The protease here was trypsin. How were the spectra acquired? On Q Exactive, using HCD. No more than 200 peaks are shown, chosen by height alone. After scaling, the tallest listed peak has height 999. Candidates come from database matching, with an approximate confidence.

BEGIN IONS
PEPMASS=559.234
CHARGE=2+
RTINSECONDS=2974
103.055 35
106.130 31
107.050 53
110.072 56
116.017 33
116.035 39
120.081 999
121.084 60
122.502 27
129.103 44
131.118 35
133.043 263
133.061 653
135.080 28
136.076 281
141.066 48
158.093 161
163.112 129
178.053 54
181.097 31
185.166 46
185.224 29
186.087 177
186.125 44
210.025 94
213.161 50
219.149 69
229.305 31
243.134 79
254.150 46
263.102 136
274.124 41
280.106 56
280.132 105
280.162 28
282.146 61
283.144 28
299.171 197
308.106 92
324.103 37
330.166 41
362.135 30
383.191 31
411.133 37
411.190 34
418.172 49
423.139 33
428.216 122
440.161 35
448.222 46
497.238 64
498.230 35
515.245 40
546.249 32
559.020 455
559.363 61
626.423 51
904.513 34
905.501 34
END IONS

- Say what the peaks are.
  133.061 -> y1 +N, 280.132 -> y2 +F, 440.161 -> y3 +C(+57.02), 186.087 -> b2 +NA, 299.171 -> b3 +L, 428.216 -> b4 +E, 515.245 -> b5 +S, 116.035 -> y1-17, 263.102 -> y2-17, 423.139 -> y3-17, 282.146 -> b3-17, 411.190 -> b4-17, 497.238 -> b5-18, 158.093 -> a2, 243.134 -> LE internal, 308.106 -> C(+57.02)F internal, 324.103 -> YC(+57.02) internal, 330.166 -> LES internal, 411.133 -> SYC(+57.02) internal, 120.081 -> F immonium, 133.043 -> C(cam) immonium, 136.076 -> Y immonium, 121.084 -> F immonium+i

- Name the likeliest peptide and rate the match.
  NALESYC(+57.02)FN [firm]

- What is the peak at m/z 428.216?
  At m/z 428.216 the ion is b4, which denotes the first 4 residues (NALE), charge 1+.

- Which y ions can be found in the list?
  y1, y2 and y3.